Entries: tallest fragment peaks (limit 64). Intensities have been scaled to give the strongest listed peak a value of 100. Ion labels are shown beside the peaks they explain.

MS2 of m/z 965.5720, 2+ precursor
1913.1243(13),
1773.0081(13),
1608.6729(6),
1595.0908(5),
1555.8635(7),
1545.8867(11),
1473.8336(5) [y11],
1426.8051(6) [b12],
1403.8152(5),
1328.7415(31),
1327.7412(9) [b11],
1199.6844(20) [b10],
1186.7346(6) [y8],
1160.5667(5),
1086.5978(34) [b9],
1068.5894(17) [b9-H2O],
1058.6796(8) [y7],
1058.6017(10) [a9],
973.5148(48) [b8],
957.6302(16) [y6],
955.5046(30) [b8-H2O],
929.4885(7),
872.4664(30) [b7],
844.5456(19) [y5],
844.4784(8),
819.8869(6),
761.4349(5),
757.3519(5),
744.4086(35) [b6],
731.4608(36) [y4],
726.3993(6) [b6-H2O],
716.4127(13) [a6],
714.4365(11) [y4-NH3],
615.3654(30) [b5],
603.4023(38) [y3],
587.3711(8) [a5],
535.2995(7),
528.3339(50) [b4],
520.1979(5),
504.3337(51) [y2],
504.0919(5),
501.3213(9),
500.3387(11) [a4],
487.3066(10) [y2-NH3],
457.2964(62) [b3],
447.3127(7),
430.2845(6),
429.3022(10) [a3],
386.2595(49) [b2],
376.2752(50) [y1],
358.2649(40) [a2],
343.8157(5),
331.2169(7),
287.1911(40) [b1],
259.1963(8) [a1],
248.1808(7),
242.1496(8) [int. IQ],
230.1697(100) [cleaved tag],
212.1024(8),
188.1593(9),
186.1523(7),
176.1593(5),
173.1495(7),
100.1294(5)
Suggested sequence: [TMT6plex]-GVAASEQTLIQVQK[TMT6plex]
Posterior probability: 99%
Chemical formula: C79[13C]8H150N20[15N]2O26; Theoretical neutral mass: 1929.1301 Da; Precursor error: -0.3 ppm; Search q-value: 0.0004; Measured neutral mass: 1929.129 Da; Order not fixed by the main ion series: none

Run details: Digest: trypsin. For these measurements the instrument was Orbitrap Fusion Lumos.